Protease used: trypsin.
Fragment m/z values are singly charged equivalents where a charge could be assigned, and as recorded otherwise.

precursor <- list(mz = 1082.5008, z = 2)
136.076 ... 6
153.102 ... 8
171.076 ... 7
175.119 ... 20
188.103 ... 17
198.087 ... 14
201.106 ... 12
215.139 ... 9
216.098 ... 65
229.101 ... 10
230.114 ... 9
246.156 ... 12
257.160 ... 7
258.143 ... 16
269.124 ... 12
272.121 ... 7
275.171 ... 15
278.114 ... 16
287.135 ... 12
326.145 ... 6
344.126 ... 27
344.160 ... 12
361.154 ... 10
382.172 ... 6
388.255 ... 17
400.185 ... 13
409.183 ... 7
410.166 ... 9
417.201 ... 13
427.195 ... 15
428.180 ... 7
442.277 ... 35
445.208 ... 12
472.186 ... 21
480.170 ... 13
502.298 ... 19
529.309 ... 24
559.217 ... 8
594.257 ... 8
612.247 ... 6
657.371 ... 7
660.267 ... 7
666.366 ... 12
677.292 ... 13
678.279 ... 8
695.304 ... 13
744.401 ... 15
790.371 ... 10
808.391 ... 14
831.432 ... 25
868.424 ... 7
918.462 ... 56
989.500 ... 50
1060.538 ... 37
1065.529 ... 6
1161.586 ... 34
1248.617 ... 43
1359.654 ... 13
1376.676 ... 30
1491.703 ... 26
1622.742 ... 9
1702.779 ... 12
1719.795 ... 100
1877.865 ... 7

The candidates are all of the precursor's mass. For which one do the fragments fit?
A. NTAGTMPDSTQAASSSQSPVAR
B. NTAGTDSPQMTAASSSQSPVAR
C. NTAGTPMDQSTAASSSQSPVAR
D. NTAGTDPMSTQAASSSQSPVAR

Best fit: C
Matches (b and y ions) = 18 for A, 17 for B, 21 for C and 17 for D.

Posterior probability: 0.99
Peak labels:
| m/z | ion |
|---|---|
| 175.12 | y1 |
| 188.10 | a2 |
| 198.09 | b2-H2O |
| 201.11 | int PM-CO |
| 216.10 | b2 |
| 229.10 | int PM |
| 230.11 | int TAG |
| 246.16 | y2 |
| 269.12 | b3-H2O |
| 287.14 | b3 |
| 326.15 | b4-H2O |
| 344.13 | int PMD |
| 344.16 | b4 |
| 400.19 | int SQSP |
| 427.20 | b5-H2O |
| 428.18 | b5-NH3 |
| 442.28 | y4 |
| 445.21 | b5 |
| 472.19 | int PMDQ |
| 529.31 | y5 |
| 559.22 | int PMDQS |
| 657.37 | y6 |
| 660.27 | int PMDQST |
| 744.40 | y7 |
| 831.43 | y8 |
| 918.46 | y9 |
| 989.50 | y10 |
| 1060.54 | y11 |
| 1161.59 | y12 |
| 1248.62 | y13 |
| 1359.65 | y14-NH3 |
| 1376.68 | y14 |
| 1491.70 | y15 |
| 1622.74 | y16 |
| 1702.78 | y17-NH3 |
| 1719.80 | y17 |
| 1877.87 | y19 |